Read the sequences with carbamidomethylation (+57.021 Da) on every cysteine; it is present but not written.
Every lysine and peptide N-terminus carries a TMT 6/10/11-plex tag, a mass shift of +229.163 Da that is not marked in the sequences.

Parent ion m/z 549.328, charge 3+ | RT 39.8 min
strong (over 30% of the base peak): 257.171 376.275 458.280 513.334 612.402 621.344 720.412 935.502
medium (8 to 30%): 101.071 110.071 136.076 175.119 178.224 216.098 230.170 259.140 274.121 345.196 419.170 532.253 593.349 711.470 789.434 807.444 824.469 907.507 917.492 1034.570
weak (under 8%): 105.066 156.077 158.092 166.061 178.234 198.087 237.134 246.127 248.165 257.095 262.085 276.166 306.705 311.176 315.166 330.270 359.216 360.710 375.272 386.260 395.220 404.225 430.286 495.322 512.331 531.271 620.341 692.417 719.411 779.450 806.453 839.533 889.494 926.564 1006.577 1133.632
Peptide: DLYVSQVVHK (99%)
Modifications: only the fixed ones
Chemical formula: C70[13C]8H126N16[15N]2O20
Calculated monoisotopic mass: 1644.9605 Da
Explained intensity: 82%
Bonds covered: 9 of 9
Observed mass: 1644.962 Da
Peak annotations: 101.071 = imm. Q, 110.071 = imm. H, 136.076 = imm. Y, 198.087 = internal-SQ-H2O, 216.098 = internal-SQ, 230.170 = cleaved tag, 237.134 = internal-VH, 257.171 = y2++, 306.705 = y3++, 315.166 = internal-VSQ, 345.196 = b1, 376.275 = y1, 430.286 = a2, 458.280 = b2, 495.322 = y2-H2O, 513.334 = y2, 593.349 = a3, 612.402 = y3, 621.344 = b3, 692.417 = a4, 711.470 = y4, 720.412 = b4, 779.450 = a5, 789.434 = b5-H2O, 807.444 = b5, 839.533 = y5, 907.507 = a6, 917.492 = b6-H2O, 926.564 = y6, 935.502 = b6, 1006.577 = a7, 1034.570 = b7, 1133.632 = b8

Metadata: Taxon: Rattus norvegicus. The digest was prepared with trypsin. Instrument and fragmentation method: Q Exactive, HCD.